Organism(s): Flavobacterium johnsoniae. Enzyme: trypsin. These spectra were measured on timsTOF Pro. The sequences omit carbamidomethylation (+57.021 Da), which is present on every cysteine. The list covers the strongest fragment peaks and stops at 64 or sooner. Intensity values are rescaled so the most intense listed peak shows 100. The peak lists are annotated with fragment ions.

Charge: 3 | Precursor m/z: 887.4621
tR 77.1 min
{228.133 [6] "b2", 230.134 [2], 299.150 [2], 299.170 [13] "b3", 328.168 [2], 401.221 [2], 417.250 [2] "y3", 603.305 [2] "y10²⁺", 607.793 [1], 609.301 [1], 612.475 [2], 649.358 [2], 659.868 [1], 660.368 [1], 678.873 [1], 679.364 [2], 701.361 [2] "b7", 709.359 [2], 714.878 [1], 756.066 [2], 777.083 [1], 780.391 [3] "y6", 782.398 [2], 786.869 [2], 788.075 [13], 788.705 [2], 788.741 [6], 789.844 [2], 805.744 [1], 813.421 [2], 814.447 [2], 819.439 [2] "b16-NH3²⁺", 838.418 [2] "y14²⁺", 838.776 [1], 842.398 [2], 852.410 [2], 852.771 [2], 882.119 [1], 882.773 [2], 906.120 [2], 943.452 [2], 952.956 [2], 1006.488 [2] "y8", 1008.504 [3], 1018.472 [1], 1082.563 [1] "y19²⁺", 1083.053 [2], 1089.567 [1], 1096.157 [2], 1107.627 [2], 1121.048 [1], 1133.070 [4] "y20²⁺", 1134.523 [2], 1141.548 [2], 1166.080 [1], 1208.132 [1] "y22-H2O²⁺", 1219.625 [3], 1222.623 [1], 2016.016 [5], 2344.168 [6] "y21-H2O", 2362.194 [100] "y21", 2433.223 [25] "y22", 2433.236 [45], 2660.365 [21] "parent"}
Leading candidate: NIAPTFGGINLEDIKAPESFEIER
Est. probability: 0.90
Modifications: none; Backbone bonds with an ion: 10 of 23; Measured neutral mass: 2659.364 Da